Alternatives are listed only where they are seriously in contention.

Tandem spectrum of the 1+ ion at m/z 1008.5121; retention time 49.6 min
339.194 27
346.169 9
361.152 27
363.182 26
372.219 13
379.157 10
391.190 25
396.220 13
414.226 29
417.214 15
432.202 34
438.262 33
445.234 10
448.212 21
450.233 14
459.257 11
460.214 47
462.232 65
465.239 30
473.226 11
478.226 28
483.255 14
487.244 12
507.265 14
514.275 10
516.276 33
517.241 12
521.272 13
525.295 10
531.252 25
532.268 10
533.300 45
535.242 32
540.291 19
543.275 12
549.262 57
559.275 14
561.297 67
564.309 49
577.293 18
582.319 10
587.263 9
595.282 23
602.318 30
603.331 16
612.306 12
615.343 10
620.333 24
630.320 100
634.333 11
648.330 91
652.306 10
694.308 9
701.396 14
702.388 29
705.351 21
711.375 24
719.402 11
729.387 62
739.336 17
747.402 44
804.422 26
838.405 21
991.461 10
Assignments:
int. SGFS	379.157
int. VSGF	391.190
b5-18	396.220
b5	414.226
y4	448.212
a6	533.300
b6	561.297
y5	595.282
a7	620.333
b7-18	630.320
b7	648.330
y6	652.306
a8	719.402
b8-18	729.387
y7	739.336
b8	747.402
b9	804.422
y8	838.405
precursor-17	991.461
Call: AVVSGFSVGW
P(correct): 99%
Could also be: -
Mass error: -2.8 ppm
Intensity explained: 40%
Source protein: Semaphorin-6B (SEMA6B, Q9H3T3)
Position in protein: 611-620
Measured neutral mass: 1007.505 Da

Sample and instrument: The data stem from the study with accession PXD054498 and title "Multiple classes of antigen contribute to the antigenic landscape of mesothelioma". Source species: Homo sapiens. The sample: material: pleural effusion cells; clinical group: epithelioid malignant pleural mesothelioma; extract: HLA class I peptides (W6/32 immunoprecipitation). The peptides went into the measurement without being digested by a protease. Instrument: Bruker Daltonics timsTOF series.